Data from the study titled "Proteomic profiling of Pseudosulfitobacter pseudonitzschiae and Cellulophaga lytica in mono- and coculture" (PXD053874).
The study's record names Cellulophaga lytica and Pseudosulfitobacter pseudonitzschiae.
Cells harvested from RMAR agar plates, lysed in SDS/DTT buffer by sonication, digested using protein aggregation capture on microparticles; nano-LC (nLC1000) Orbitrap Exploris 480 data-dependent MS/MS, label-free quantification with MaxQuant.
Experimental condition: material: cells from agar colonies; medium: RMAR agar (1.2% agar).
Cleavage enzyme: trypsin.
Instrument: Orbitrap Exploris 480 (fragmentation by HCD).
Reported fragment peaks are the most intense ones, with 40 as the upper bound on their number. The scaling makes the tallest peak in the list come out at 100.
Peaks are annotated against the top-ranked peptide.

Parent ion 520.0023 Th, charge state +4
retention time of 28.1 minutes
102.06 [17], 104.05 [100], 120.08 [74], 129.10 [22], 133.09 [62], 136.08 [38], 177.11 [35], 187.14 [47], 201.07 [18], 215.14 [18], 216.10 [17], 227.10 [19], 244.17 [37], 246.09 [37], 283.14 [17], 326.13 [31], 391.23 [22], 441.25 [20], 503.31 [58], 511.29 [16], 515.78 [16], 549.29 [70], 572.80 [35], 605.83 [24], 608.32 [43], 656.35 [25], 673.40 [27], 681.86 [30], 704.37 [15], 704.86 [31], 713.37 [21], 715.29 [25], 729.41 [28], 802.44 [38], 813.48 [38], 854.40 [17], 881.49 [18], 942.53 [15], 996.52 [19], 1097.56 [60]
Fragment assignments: immonium E at 102.06, immonium M at 104.05, immonium F at 120.08, immonium Y at 136.08, b3 at 326.13, y9^2 at 515.78, y10^2 at 572.80, y11^2 at 608.32, y6 at 673.40, y12^2 at 681.86, b6 at 715.29, y7 at 802.44
Putative peptide: GHMPYEFANDIEGKELAR, 90%
Theoretical neutral mass: 2075.9735 Da
Error: +3.2 ppm
Explained intensity: 36%
Protein: Cytochrome c class I (Celly_1860, F0RCI6)
Neutral mass: 2075.980 Da
Stretches of unproven order: G1-M3, P4-E6, D10-I11, G13-R18
Probably mixed in: MNTITDTNFKFPK, 3+, precursor 519.60. Ions: y2 at 244.17, b2 at 246.09, y3 at 391.23, y7 at 881.49, y8 at 996.52, y9 at 1097.56